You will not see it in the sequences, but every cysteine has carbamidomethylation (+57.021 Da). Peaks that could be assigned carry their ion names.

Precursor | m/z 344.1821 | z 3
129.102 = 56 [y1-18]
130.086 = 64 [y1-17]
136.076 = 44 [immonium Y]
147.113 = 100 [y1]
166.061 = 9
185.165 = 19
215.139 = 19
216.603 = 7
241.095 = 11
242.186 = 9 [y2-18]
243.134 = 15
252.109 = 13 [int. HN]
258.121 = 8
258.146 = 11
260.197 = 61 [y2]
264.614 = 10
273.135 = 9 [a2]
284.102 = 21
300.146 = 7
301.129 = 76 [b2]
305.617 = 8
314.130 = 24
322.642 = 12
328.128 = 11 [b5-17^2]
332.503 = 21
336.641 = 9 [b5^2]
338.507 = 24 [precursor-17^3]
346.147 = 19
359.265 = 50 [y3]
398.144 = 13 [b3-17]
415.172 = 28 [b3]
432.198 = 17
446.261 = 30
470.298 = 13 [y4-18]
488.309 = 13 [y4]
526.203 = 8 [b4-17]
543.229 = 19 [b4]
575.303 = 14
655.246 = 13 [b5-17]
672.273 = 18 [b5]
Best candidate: YHNQEVIK (confidence 99%)
Modifications: none
Molecular formula: C46H71N13O14
Monoisotopic mass: 1029.5243 Da
Share of listed intensity explained: 70%
Bonds covered: 6 of 7
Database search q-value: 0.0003
Protein match: Uncharacterized protein (DDB_G0267828, Q55G46)
Location: 354-361

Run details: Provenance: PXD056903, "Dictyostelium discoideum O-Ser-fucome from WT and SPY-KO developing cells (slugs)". The sample was sourced from Dictyostelium discoideum. O-fucosylated proteins of Dictyostelium discoideum slugs were captured by immunoprecipitation with anti-O-Ser-fucose antibodies. Wild-type AX3 was compared with a spy knockout lacking the O-fucosyltransferase, using three biological replicates with three technical replicates each. Sample details: strain: AX3; genotype: wild type; treatment: immunoprecipitation with anti-O-Ser-fucose antibody; extract: anti-FOS immunoprecipitate. Digestion was done with trypsin. Fragmentation by HCD; spectra measured on Q Exactive Plus.